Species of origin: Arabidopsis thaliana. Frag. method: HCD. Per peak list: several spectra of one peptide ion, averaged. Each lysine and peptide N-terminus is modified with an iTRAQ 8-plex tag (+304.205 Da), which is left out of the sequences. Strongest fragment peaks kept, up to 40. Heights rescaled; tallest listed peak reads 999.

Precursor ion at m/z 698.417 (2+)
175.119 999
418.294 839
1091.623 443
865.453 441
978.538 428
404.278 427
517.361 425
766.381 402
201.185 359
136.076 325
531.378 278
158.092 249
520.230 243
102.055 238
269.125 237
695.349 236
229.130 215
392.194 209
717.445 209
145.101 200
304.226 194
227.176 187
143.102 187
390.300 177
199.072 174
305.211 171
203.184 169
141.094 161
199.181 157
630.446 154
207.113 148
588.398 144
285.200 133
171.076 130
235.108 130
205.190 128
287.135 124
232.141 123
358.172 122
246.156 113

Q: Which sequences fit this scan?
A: LIVAGASAYAR
Match confidence: 99%
Lower-ranked matches: n/a

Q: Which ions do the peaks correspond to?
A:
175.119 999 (y1)
418.294 839 (b1)
1091.623 443 (unassigned)
865.453 441 (y9)
978.538 428 (y10)
404.278 427 (unassigned)
517.361 425 (unassigned)
766.381 402 (y8)
201.185 359 (unassigned)
136.076 325 (Y immonium)
531.378 278 (b2)
158.092 249 (y1-NH3)
520.230 243 (unassigned)
102.055 238 (unassigned)
269.125 237 (unassigned)
695.349 236 (y7)
229.130 215 (y2-NH3)
392.194 209 (y3-NH3)
717.445 209 (unassigned)
145.101 200 (unassigned)
304.226 194 (unassigned)
227.176 187 (unassigned)
143.102 187 (unassigned)
390.300 177 (a1)
199.072 174 (unassigned)
305.211 171 (intact tag)
203.184 169 (unassigned)
141.094 161 (unassigned)
199.181 157 (unassigned)
630.446 154 (b3)
207.113 148 (internal AY-CO)
588.398 144 (unassigned)
285.200 133 (unassigned)
171.076 130 (unassigned)
235.108 130 (internal AY)
205.190 128 (unassigned)
287.135 124 (internal AGAS)
232.141 123 (unassigned)
358.172 122 (unassigned)
246.156 113 (y2)